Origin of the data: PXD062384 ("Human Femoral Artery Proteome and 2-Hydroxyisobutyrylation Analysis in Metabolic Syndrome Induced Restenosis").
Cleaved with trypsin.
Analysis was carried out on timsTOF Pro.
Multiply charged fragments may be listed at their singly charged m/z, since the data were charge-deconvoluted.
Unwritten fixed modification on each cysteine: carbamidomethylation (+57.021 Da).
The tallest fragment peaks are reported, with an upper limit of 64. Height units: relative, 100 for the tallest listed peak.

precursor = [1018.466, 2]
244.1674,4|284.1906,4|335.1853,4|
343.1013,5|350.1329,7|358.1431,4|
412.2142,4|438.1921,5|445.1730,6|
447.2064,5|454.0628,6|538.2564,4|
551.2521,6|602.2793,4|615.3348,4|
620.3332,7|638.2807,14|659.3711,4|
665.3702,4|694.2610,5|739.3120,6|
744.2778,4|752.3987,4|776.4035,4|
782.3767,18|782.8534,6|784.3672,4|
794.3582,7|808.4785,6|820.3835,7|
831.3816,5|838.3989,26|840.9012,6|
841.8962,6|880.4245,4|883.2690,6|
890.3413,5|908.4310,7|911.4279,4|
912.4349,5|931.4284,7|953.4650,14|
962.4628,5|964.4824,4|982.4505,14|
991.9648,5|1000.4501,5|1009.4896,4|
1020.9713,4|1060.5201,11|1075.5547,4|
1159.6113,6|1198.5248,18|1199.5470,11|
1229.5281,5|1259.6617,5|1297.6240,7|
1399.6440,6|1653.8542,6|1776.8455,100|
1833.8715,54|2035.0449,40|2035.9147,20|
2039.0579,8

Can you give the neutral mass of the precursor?
2034.917 Da [(m/z − 1.00728) × 2].

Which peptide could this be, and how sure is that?
DSGPPPSTVSEAEFEDIMK - very high

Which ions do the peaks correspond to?
  782.3767 y6
  911.4279 y7
  982.4505 y8
  1198.5248 y10
  1776.8455 y16
  1833.8715 y17
  551.2521 b6
  638.2807 b7
  739.3120 b8
  838.3989 b9
  782.8534 y14-H2O²⁺
  831.3816 y15-H2O²⁺
  880.4245 y16-NH3²⁺
  908.4310 y17-H2O²⁺
  820.3835 b9-H2O
  2035.9147 parent
  912.4349 y7 iso1

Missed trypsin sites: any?
Zero missed sites.

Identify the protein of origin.
Cleavage and polyadenylation specificity factor subunit 7 (CPSF7, Q8N684), residues 324 to 342.

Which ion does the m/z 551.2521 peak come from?
mz=551.2521; ion=b6; description=the first 6 residues (DSGPPP), charge 1+